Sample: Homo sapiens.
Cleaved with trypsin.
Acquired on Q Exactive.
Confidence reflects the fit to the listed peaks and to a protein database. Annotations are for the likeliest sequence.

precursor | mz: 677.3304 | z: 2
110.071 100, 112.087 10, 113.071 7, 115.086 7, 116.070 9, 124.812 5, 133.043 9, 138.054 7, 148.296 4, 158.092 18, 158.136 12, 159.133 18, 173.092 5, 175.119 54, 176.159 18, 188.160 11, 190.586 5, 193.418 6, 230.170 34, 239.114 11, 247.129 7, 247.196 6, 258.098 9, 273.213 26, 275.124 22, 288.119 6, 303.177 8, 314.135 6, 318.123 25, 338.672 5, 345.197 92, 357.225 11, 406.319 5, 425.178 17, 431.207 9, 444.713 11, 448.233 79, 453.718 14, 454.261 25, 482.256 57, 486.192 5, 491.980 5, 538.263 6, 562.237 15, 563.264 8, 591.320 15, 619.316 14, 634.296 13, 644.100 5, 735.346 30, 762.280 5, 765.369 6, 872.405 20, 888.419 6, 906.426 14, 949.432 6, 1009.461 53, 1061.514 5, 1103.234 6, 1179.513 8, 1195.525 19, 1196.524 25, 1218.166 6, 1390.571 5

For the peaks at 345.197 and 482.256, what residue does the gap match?
For a gap of 137.059, the match is histidine (H), with residue mass 137.059.

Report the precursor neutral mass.
That works out to 1352.646 Da: (m/z − 1.00728) × 2.

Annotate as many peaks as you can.
175.119: y1 +R; 448.233: y3 +LC[Carbamidomethyl]; 563.264: y4 +D; 634.296: y5 +A; 735.346: y6 +T; 872.405: y7 +H; 1009.461: y8 +H; 345.197: b1 +[TMT6plex]-D; 482.256: b2 +H; 619.316: b3 +H; 906.426: b6 +TAD; 453.718: b6^2; 158.092: y1-NH3; 318.123: y2-NH3; 431.207: y3-NH3; 888.419: b6-H2O; 444.713: b6-H2O^2; 454.261: a2; 591.320: a3; 173.092: int(TA); 239.114: int(HT); 247.129: int(HH-CO); 275.124: int(HH); 288.119: int(TAD); 425.178: int(HTAD); 110.071: immonium H; 112.087: immonium R-NH3; 133.043: immonium C(cam); 230.170: intact tag

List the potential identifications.
[TMT6plex]-DHHTADLC[Carbamidomethyl]R 99%

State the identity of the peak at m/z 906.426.
Identity of m/z 906.426: b6 - the first 6 residues (DHHTAD), charge 1+.

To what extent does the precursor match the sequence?
Error in ppm: +0.3 (calculated m/z 677.3302).

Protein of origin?
Protein-glutamine gamma-glutamyltransferase 2 (TGM2, P21980), residues 20 to 28.

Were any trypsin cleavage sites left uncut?
No, none.